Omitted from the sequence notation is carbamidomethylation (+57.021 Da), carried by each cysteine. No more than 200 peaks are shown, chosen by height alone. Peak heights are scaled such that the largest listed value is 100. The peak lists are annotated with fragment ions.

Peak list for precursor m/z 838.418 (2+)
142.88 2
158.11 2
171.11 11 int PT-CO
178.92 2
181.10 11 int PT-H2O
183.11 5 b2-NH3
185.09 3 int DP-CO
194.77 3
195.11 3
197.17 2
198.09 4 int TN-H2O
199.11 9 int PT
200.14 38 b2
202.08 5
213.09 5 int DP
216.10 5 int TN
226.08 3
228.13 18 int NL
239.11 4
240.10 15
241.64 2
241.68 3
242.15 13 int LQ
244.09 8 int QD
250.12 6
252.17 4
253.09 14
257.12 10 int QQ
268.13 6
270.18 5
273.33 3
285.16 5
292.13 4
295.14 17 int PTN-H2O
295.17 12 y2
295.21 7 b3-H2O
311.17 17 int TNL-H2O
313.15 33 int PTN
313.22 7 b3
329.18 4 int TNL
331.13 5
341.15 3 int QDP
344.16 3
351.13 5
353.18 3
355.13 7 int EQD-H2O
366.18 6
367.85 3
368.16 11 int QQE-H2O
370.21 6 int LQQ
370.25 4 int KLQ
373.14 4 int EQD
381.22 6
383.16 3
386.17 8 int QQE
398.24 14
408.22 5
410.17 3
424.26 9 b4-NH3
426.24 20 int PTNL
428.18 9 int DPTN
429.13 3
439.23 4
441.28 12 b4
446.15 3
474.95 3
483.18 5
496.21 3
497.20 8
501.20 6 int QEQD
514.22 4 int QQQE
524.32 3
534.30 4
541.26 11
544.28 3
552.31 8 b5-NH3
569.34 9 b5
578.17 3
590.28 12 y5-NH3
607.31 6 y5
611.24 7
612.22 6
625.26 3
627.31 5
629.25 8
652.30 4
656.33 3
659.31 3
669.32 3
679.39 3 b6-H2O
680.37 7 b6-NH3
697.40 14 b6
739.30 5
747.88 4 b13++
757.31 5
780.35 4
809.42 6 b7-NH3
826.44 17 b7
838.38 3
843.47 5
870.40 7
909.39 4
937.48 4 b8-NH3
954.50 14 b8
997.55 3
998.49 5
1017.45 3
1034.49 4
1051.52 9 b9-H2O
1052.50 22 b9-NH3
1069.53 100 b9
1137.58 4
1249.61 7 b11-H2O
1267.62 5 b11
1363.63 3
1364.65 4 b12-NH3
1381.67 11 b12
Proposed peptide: AKLQQQEQDPTNLY
Est. probability: 0.99
Modifications: none
Molecular formula: C72H114N20O26
Monoisotopic mass: 1674.8213 Da
Source protein: RRM domain-containing protein (sup-26, D5MCR3)
Taxon: Caenorhabditis elegans
Observed mass: 1674.821 Da
Residues the ladder does not order: A1-K2, P10-T11

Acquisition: Organism: Caenorhabditis elegans. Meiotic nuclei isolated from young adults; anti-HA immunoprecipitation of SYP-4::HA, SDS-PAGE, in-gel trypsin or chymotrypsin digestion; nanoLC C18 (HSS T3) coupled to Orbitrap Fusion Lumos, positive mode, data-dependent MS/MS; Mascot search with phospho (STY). Recorded for this sample: strain: syp-4::ha(ie29); gfp::cosa-1(meIs8); genotype: HA-tagged SYP-4, GFP-tagged COSA-1; material: meiotic nuclei from germline; time: young adult (48 hours after L1); medium: peptone-enriched nematode growth medium with E. coli OP50; treatment: bait: anti-HA antibody (SYP-4::HA); extract: anti-HA immunoprecipitation, in-gel digestion. Protease: chymotrypsin.